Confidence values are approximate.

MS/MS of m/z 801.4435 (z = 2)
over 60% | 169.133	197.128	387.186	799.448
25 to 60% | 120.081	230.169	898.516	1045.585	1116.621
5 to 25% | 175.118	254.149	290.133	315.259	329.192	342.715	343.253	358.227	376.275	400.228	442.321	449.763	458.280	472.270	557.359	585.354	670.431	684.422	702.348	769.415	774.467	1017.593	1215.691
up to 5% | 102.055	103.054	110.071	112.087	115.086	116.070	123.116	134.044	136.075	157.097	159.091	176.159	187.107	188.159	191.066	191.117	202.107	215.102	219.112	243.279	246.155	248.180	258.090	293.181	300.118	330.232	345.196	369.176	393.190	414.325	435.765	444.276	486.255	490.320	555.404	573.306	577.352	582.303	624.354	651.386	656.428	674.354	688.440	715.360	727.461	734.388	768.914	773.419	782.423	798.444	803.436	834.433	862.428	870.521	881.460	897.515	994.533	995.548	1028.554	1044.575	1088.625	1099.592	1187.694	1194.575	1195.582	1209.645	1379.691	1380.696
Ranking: {"(tmt)-QNLVDVFAVPVGD": 0.99}
Mods: a TMT 6/10/11-plex tag on the N-terminus
Formula: C70[13C]4H117N16[15N]O22
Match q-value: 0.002
From protein: Uncharacterized protein (NEMVEDRAFT_v1g207973, A7S7G4)
Neutral mass: 1600.872 Da
Fragment assignments: int VP-CO 169.133, b5 799.448, int VP 197.128, y4 387.186, b6 898.516, imm F 120.081, b8 1116.621, b7 1045.585, tag ion 230.169, b3 585.354, b4 684.422, int PVG 254.149, b2 472.270, y3 290.133, b9 1215.691, a3 557.359, b1 358.227, a7 1017.593, int VD 215.102, y2 191.066, int VG 157.097, a8 1088.625, a9 1187.694, y5 486.255, int FA 219.112, a4 656.428, y4-H2O 369.176, a1 330.232, int VD-CO 187.107, b7-NH3 1028.554, int FA-CO 191.117, b5-NH3 782.423, b8-NH3 1099.592, a6 870.521, y1 134.044, a2 444.276

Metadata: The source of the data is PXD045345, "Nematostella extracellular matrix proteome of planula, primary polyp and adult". Organism(s): Nematostella vectensis. Proteins were digested with trypsin. Spectra from Q Exactive.